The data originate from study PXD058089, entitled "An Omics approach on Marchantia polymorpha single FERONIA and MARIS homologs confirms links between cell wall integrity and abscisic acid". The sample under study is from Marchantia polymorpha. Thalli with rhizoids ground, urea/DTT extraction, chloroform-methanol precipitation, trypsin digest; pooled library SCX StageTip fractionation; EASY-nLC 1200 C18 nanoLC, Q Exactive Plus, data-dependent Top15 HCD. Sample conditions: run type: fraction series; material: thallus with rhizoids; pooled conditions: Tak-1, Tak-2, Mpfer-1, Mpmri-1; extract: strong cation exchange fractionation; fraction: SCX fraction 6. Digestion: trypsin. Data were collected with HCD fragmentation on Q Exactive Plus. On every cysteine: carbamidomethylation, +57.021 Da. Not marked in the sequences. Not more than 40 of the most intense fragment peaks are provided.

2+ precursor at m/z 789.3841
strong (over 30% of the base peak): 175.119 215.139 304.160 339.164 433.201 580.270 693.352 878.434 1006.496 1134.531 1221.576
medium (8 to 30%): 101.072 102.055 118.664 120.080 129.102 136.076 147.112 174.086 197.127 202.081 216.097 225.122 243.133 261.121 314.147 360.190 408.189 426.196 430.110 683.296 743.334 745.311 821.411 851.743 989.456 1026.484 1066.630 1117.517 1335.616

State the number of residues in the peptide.
The peptide is 13 residues long.

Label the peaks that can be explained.
Imm-Q at 101.072, a(1) at 102.055, Imm-F at 120.080, int(NS-CO) at 174.086, y(1) at 175.119, int(NS) at 202.081, a(2) at 215.139, int(SQ) at 216.097, b(2)-H2O at 225.122, b(2) at 243.133, y(2) at 304.160, int(QQG) at 314.147, b(3)-H2O at 339.164, b(4)-H2O at 426.196, y(3) at 433.201, y(4) at 580.270, b(6)-NH3 at 683.296, y(5) at 693.352, y(6) at 821.411, y(7) at 878.434, y(8)-NH3 at 989.456, y(8) at 1006.496, y(9)-NH3 at 1117.517, y(10) at 1221.576, y(11) at 1335.616

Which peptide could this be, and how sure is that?
ELNSQQGQIFEER
Conf.: 99%

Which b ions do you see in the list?
b2.